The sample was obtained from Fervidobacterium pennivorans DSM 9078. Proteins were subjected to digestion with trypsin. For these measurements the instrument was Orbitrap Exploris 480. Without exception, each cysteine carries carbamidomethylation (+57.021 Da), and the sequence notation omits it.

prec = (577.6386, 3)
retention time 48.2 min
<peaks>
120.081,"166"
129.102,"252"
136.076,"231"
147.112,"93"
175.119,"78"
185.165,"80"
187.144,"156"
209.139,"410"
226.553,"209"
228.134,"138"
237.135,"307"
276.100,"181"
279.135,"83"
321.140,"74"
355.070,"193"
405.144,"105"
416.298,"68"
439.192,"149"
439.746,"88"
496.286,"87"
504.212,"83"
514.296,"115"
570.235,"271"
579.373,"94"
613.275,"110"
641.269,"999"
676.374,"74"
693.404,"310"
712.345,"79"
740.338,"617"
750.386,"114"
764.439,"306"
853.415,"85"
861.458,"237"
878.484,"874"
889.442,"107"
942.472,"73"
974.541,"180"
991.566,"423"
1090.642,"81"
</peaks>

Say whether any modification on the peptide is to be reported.
No, nothing to report.

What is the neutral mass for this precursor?
Taking the proton mass 1.00728 off the m/z and then multiplying by 3 gives 1729.894 Da.

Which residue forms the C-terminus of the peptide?
The residue is lysine (K).

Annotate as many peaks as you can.
y1: 147.112
y3: 416.298
y5: 693.404
y6: 764.439
y7: 878.484
y7^2: 439.746
y8: 991.566
y8^2: 496.286
y9: 1090.642
b2: 237.135
b4: 439.192
b5: 570.235
b6: 641.269
b6^2: 321.140
b7: 740.338
b8: 853.415
y1-18: 129.102
y5-17: 676.374
y7-17: 861.458
y8-17: 974.541
a2: 209.139
a6: 613.275
a7: 712.345
internal LN: 228.134
internal SDMA: 405.144
Imm-Y: 136.076

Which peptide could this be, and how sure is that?
1. HVSDMAVLNANYLRK - secure, 99%

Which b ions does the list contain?
b2, b4, b5, b6, b7 and b8.